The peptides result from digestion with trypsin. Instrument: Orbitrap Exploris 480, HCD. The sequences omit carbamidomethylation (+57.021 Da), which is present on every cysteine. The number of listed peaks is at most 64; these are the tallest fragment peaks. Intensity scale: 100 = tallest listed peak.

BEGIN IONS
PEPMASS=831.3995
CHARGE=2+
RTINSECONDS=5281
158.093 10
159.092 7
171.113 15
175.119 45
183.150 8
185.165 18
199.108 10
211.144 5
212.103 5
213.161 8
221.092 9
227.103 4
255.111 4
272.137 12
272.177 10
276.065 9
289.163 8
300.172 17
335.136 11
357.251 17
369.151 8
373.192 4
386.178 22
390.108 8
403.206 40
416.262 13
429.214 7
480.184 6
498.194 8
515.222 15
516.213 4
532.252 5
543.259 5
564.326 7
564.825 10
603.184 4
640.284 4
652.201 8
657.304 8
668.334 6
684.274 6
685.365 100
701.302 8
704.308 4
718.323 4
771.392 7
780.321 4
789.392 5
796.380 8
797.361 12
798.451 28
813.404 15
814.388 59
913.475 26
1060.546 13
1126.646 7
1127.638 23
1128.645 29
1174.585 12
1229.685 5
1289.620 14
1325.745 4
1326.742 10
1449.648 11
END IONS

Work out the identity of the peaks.
175.12 y1 +R | 416.26 y3 +IQ | 685.37 y6 +PGD | 798.45 y7 +I | 913.48 y8 +D | 1060.55 y9 +F | 1174.59 y10 +N | 1289.62 y11 +D | 1449.65 y12 +C | 213.16 b2 +VL | 373.19 b3 +C | 158.09 y1-NH3 | 668.33 y6-NH3 | 185.17 a2 | 390.11 int. CDN

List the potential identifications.
VLCDNFDIPGDIQR
Confidence: 0.99

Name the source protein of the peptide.
Peroxidase (A0A8R2GCZ5), residues 1206 to 1219.

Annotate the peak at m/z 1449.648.
The signal at m/z 1449.648 corresponds to y12, namely the last 12 residues (CDNFDIPGDIQR), charge 1+.